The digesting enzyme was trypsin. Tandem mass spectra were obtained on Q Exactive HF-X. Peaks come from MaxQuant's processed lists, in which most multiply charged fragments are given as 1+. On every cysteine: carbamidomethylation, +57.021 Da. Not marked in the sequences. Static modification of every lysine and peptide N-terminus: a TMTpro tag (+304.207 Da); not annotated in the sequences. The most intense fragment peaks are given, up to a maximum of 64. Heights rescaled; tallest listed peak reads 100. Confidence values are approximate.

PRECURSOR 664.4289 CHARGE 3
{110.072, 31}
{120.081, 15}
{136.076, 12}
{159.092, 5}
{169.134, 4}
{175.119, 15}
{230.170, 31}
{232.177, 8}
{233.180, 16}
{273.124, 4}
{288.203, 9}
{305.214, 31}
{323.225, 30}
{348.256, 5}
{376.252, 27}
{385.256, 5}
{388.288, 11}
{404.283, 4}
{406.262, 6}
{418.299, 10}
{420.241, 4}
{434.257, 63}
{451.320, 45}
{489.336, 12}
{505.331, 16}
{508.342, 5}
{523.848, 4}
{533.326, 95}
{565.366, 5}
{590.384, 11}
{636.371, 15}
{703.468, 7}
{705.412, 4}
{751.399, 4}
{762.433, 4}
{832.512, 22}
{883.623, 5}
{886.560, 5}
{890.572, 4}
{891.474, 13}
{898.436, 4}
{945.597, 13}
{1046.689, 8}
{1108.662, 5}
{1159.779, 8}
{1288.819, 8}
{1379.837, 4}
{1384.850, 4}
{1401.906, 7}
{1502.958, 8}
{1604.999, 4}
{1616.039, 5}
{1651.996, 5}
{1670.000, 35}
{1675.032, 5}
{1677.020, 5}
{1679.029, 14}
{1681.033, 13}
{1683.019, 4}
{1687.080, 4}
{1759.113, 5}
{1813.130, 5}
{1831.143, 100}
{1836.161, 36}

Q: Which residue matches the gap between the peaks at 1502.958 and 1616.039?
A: A difference of 113.081 is observed; it matches leucine or isoleucine (L/I), residue mass 113.084.

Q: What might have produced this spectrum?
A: ALTLEIYKK
Posterior probability: 99%
Other contenders: none close

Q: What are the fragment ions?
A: Y immonium (136.08); tag ion (305.21); a1 (348.26); b1 (376.25); y1 (451.32); b2 (489.34); y3 2+ (523.85); b3 (590.38); b4 (703.47); b5 (832.51); y2 (883.62); b6 (945.60); y3 (1046.69); b7 (1108.66); y4 (1159.78); y5 (1288.82); y6 (1401.91); y7 (1502.96); y8 (1616.04)